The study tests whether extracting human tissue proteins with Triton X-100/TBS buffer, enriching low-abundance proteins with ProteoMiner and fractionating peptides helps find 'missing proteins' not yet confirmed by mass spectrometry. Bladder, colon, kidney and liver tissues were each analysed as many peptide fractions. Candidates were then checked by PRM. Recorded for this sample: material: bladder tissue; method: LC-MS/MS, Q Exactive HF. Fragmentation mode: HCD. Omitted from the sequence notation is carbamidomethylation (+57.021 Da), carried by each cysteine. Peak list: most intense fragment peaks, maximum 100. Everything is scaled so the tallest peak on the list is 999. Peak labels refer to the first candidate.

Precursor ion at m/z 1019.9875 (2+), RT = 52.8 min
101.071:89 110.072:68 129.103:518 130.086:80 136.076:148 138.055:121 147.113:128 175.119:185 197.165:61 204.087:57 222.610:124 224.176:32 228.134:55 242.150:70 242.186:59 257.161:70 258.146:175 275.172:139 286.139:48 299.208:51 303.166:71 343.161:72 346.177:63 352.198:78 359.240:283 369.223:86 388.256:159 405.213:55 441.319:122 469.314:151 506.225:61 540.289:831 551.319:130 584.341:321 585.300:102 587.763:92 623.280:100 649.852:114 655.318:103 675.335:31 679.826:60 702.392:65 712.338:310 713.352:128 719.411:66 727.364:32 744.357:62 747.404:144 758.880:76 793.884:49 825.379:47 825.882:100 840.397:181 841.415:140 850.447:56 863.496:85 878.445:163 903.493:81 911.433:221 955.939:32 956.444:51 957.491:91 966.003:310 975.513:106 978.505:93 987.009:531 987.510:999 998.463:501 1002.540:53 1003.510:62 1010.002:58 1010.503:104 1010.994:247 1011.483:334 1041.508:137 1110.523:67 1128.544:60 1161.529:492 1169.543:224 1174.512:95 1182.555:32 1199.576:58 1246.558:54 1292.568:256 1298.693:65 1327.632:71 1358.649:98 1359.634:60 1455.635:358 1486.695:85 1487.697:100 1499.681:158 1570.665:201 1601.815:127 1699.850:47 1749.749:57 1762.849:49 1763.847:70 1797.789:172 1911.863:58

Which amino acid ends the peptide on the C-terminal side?
Arginine, written R.

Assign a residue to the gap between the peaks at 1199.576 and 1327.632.
The separation is 128.056, consistent with glutamine (Q) at residue mass 128.059.

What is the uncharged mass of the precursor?
That works out to 2037.960 Da: (m/z − 1.00728) × 2.

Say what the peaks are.
101.071 Imm-Q, 136.076 Imm-Y, 175.119 y1, 224.176 b2-18, 228.134 LGG internal, 242.186 b2, 286.139 GLD internal, 299.208 b3, 343.161 GGLD internal, 352.198 y3-17, 369.223 y3, 441.319 a5, 469.314 b5, 540.289 y6, 584.341 b6, 655.318 y7, 712.338 y8, 719.411 a7, 747.404 b7, 840.397 y9, 850.447 a8, 878.445 b8, 911.433 y10, 955.939 y19^2, 956.444 y19^2+i, 998.463 y11, 1011.483 p-17^2, 1041.508 b9, 1110.523 b10-18, 1128.544 b10, 1161.529 y12, 1182.555 b11-17, 1199.576 b11, 1292.568 y13, 1327.632 b12, 1455.635 y14, 1499.681 b14, 1570.665 y15, 1797.789 y18

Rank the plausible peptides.
1. KLGGLDYMYSAQGN(+0.98)GGGPPR: 0.99

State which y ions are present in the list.
y1, y3, y6, y7, y8, y9, y10, y11, y12, y13, y14, y15, y18 and y19.